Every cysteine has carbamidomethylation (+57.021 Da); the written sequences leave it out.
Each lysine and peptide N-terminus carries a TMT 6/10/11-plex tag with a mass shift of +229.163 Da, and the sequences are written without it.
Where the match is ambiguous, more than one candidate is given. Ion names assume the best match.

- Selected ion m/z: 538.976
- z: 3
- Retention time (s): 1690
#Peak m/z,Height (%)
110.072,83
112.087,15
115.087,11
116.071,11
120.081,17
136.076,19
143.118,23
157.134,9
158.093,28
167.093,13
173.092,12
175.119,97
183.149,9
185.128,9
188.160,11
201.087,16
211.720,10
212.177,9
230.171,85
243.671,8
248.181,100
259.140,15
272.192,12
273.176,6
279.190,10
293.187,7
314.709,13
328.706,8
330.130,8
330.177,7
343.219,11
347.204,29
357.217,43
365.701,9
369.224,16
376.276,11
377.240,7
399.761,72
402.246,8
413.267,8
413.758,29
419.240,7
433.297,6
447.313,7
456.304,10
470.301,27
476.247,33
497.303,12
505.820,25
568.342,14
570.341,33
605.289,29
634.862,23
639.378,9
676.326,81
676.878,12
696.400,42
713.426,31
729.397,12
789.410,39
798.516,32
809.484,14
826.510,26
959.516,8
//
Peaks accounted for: y1 175.119, y3 347.204, y4 476.247, y5 605.289, y6 676.326, y7 789.410, y9 959.516, b3^2 293.187, b4^2 328.706, b5 713.426, b5^2 357.217, b6 826.510, b6^2 413.758, b7^2 470.301, b8^2 505.820, b9^2 570.341, b10^2 634.862, y1-NH3 158.093, y2-NH3 259.140, y3-NH3 330.177, b2-NH3 497.303, b3-NH3 568.342, b4-NH3 639.378, b5-NH3 696.400, b6-NH3 809.484, a6 798.516, int(IA-CO) 157.134, int(AT) 173.092, int(IA) 185.128, int(AE) 201.087, int(AEE) 330.130, imm. R-NH3 112.087, intact tag 230.171
Match: RQAAGIIAEEATR (confidence 99%)
Calculated mass: 1613.9052 Da | Matched intensity: 61% | Bonds covered: 9 of 12 | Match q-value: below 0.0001 | Measured neutral mass: 1613.906 Da | Residues whose order the peaks leave open: R1-A3, A11-T12

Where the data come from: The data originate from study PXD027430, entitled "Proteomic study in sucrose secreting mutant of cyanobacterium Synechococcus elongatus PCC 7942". In terms of species, the sample is from Synechococcus elongatus PCC 7942 = FACHB-805. Sample conditions: strain: PCC 7942. Protease used: trypsin. The mass spectrometer was Q Exactive HF.